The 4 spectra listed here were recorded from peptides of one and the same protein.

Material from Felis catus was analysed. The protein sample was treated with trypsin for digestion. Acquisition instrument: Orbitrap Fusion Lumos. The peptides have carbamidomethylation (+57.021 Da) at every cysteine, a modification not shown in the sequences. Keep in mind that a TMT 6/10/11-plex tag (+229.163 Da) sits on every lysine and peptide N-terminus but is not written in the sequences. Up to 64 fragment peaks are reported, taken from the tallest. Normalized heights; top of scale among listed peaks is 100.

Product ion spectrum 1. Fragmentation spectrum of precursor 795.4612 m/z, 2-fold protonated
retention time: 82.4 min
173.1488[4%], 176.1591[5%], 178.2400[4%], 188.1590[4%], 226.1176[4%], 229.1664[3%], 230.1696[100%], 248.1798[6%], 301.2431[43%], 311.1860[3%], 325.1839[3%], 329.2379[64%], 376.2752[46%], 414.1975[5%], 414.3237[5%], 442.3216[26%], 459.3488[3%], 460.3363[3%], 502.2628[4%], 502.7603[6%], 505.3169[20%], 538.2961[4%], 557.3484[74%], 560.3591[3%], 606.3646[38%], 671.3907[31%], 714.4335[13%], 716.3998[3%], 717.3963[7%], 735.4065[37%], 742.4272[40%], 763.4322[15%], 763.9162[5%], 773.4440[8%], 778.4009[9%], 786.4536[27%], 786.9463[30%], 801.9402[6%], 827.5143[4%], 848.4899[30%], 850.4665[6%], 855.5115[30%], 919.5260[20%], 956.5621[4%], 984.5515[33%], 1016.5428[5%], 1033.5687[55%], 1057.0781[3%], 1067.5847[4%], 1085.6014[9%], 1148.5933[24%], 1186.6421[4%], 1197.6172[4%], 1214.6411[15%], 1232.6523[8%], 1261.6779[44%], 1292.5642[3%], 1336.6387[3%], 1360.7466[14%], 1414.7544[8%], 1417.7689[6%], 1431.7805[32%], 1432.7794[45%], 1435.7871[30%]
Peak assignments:
230.1696,tag ion
301.2431,a1
329.2379,b1
376.2752,y1
414.1975,internal LDNA
414.3237,a2
442.3216,b2
505.3169,y2
557.3484,b3
606.3646,y3
671.3907,b4
714.4335,a5
717.3963,y4-H2O
735.4065,y4
742.4272,b5
786.4536,precursor-H2O++
786.9463,precursor-NH3++
827.5143,a6
848.4899,y5
855.5115,b6
919.5260,y6
956.5621,a7
984.5515,b7
1016.5428,y7-NH3
1033.5687,y7
1067.5847,b8-H2O
1085.6014,b8
1148.5933,y8
1186.6421,a9
1197.6172,b9-NH3
1214.6411,b9
1261.6779,y9
Matches:
1. VLDNAIETEK (99%)

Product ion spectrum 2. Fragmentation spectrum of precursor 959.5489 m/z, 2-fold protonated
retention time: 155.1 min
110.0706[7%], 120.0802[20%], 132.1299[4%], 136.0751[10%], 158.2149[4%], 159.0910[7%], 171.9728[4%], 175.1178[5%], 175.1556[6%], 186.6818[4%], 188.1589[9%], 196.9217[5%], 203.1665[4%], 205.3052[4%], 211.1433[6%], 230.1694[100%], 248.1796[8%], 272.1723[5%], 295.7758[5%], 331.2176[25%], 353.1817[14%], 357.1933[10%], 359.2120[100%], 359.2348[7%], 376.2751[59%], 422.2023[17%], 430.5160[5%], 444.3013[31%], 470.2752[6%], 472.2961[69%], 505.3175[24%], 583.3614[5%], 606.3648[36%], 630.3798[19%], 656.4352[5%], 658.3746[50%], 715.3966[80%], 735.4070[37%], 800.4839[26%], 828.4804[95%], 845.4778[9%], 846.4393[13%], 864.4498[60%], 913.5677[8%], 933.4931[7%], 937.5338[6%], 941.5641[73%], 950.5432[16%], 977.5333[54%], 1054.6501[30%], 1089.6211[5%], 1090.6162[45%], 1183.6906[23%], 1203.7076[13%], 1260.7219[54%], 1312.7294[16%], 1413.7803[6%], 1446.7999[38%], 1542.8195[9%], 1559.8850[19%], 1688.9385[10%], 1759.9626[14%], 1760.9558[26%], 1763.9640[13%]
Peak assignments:
159.0910,imm. W
230.1694,tag ion
331.2176,a1
357.1933,internal LWG
359.2120,b1
376.2751,y1
444.3013,a2
470.2752,internal LWGL
472.2961,b2
505.3175,y2
606.3648,y3
630.3798,a3
658.3746,b3
715.3966,b4
735.4070,y4
800.4839,a5
828.4804,b5
846.4393,y5-H2O
864.4498,y5
913.5677,a6
941.5641,b6
950.5432,precursor-H2O++
977.5333,y6
1054.6501,b7
1090.6162,y7
1183.6906,b8
1203.7076,y8
1260.7219,y9
1312.7294,b9
1413.7803,b10
1446.7999,y10
1542.8195,b11
1559.8850,y11
Matches:
1. ELWGLLIEETEK (99%)

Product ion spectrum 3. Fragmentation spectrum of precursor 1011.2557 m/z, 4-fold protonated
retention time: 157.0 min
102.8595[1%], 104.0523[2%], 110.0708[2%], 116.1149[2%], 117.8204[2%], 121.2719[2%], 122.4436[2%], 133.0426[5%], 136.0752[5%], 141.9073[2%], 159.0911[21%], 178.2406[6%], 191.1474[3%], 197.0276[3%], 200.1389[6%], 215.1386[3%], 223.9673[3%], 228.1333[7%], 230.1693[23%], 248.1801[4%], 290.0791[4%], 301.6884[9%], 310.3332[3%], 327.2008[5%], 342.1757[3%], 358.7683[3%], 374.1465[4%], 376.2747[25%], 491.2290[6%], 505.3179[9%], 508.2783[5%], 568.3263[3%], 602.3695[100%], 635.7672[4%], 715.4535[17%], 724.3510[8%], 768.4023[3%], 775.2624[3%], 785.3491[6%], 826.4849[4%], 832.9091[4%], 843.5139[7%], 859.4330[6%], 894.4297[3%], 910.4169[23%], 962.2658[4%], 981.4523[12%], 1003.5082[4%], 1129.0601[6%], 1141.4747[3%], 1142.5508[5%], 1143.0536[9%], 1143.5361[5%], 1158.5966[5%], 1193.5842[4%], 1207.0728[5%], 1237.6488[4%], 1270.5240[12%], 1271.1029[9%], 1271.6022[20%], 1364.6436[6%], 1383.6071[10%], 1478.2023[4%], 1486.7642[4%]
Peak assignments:
104.0523,imm. M
133.0426,imm. C(cam)
159.0911,imm. W
200.1389,internal LN-CO
228.1333,internal LN
230.1693,tag ion
290.0791,internal CE
301.6884,y3++
342.1757,internal LNN
374.1465,internal NMQ
376.2747,y1
505.3179,y2
508.2783,b2
602.3695,y3
715.4535,y4
724.3510,b4
826.4849,y5-NH3
843.5139,y5
910.4169,b6
981.4523,b7
1141.4747,b8
1142.5508,b15++
1143.0536,b15++ isotope
1207.0728,b16++
1270.5240,b9
1271.1029,b17++
1271.6022,b17++ isotope
1383.6071,b10
Matches:
1. MFSEADACELWIDEKEQWLNNMQIPEK (99%)

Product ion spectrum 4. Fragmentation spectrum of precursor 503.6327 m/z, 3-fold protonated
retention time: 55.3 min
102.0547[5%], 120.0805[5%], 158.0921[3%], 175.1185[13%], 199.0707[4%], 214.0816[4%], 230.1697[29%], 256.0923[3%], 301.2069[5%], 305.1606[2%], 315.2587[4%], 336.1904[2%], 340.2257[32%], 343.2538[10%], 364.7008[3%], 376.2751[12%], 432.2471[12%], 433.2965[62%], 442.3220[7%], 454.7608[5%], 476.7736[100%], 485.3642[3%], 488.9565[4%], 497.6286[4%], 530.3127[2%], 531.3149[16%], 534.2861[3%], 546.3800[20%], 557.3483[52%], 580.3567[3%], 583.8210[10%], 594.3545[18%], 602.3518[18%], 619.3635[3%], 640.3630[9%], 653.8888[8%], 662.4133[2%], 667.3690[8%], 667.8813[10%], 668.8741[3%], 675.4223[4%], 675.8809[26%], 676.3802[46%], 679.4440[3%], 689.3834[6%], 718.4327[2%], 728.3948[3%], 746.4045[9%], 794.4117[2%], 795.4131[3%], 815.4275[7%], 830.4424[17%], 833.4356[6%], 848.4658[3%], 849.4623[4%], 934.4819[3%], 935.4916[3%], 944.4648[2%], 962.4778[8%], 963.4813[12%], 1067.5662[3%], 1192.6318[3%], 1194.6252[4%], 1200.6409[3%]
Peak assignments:
120.0805,imm. F
158.0921,y1-NH3
175.1185,y1
230.1697,tag ion
305.1606,y2-NH3
315.2587,a1
340.2257,y3++
343.2538,b1
442.3220,b2
476.7736,y6++
497.6286,precursor-H2O+++
530.3127,internal GDK
534.2861,y7++
557.3483,b3
583.8210,y8++
594.3545,b7++
662.4133,y3-NH3
679.4440,y3
830.4424,b6
1067.5662,y7
Matches:
1. LVDTGDKFR (99%)

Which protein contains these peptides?
Spectrin beta chain (SPTBN1, A0ABI7VQT8).